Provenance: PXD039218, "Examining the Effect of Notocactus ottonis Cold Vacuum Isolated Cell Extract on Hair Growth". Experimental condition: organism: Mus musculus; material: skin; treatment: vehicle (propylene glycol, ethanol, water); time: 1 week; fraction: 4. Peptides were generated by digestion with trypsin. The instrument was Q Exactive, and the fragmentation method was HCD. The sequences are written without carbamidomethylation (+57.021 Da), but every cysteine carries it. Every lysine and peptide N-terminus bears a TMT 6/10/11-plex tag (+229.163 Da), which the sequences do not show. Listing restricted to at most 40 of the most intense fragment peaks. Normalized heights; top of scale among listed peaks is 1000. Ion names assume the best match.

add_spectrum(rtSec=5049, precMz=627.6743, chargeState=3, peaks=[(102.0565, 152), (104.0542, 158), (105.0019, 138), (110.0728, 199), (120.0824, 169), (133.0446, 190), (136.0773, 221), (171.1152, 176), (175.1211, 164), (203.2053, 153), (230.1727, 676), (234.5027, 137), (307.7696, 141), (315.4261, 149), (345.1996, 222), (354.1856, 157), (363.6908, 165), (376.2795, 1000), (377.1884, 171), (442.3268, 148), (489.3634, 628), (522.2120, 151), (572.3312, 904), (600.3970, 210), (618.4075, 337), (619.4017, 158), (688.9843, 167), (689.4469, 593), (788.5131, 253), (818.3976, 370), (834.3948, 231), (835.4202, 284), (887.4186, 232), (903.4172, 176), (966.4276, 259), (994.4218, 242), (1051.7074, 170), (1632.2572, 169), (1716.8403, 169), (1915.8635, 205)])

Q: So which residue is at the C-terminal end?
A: It is lysine (K).

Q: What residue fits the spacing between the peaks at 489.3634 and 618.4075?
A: That is a gap of 129.0441, so it matches glutamate (E) (residue mass 129.0426).

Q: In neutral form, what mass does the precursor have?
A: Neutral mass = 3 × (m/z − 1.00728) = 1880.001 Da.

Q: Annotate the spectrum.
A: 376.2795 -> y1, 572.3312 -> b3, 230.1727 -> intact tag, 489.3634 -> y2, 689.4469 -> y4, 618.4075 -> y3, 966.4276 -> a6, 788.5131 -> y5, 994.4218 -> b6, 834.3948 -> b5, 345.1996 -> b1, 600.3970 -> y3-H2O, 133.0446 -> immonium C(cam), 171.1152 -> int(VA), 104.0542 -> immonium M, 102.0565 -> immonium E

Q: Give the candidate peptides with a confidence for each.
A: DLNM(ox)DCVVAEIK
Match confidence: almost certain

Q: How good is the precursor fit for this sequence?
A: The calculated value is m/z 627.6669, and the resulting error is +11.8 ppm.

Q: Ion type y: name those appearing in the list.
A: y1, y2, y3, y4 and y5.